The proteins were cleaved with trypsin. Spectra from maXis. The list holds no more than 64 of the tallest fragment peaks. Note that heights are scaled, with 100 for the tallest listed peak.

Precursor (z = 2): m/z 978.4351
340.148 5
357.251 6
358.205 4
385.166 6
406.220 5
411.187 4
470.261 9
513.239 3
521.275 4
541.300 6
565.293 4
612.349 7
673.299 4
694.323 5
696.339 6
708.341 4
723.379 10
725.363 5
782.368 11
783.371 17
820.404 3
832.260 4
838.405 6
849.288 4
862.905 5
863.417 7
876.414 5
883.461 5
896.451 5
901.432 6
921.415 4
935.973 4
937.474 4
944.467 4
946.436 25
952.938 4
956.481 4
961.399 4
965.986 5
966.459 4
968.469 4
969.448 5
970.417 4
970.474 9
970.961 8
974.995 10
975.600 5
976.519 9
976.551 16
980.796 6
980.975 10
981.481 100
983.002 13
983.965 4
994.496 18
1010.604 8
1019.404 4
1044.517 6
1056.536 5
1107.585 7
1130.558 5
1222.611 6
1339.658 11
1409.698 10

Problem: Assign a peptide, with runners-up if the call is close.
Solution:
  DDM(ox)ENLDLGVDGGDHPLK - near certain

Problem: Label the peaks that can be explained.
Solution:
357.25 y3
723.38 y7
838.41 y8
937.47 y9
994.50 y10
1107.59 y11
1222.61 y12
725.36 y14^2+
863.42 y16^2+
849.29 b7
1019.40 b9
820.40 y8-18
832.26 b7-17
946.44 precursor-64^2+
969.45 precursor-18^2+

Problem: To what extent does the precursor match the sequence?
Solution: Against the calculated m/z of 978.4362, the error is -1.1 ppm.

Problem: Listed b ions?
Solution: b7 and b9.